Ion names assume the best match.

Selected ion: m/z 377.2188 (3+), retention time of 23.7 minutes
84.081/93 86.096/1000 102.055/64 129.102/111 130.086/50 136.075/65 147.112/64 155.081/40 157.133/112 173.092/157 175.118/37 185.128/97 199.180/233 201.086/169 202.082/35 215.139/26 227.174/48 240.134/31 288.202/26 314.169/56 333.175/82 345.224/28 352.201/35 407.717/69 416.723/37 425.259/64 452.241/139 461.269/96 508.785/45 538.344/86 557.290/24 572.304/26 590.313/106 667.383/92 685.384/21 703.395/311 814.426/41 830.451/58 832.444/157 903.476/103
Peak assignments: {"imm(K-NH3)": 84.08, "imm(L/I)": 86.10, "imm(E)": 102.06, "y(1)-H2O": 129.10, "y(1)-NH3": 130.09, "y(1)": 147.11, "LA-CO internal": 157.13, "AE-CO internal": 173.09, "LA internal": 185.13, "a(2)": 199.18, "AE internal": 201.09, "b(2)": 227.17, "LAE internal": 314.17, "y(3)": 333.18, "y(6)++": 352.20, "y(7)-H2O++": 407.72, "y(7)++": 416.72, "y(8)++": 452.24, "y(4)": 461.27, "y(9)++": 508.79, "y(5)-H2O": 572.30, "y(5)": 590.31, "y(6)-H2O": 685.38, "y(6)": 703.40, "y(7)-H2O": 814.43, "y(7)": 832.44, "y(8)": 903.48}
Potential peptides:
1. LLAELEKGEK [firm, 99%]
Modified residues: none; Formula: C50H88N12O17; Theoretical neutral mass: 1128.6390 Da; Mass error: -3.9 ppm; Explained intensity: 85%; Cleavages seen: 8 of 9; Source protein: UBC core domain-containing protein (SMACR_03355, A0A8S8ZEU0); Order not fixed by the main ion series: G8-E9
Apparently also in the isolation window: VSNYELHIR/3 at m/z 377.54, with y(1) 175.12, y(2) 288.20, y(3) 425.26, y(4) 538.34, y(5) 667.38, y(6) 830.45

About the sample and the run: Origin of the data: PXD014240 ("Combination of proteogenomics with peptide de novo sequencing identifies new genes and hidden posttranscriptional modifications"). The sample was taken from Sordaria macrospora. The proteins were cleaved with trypsin.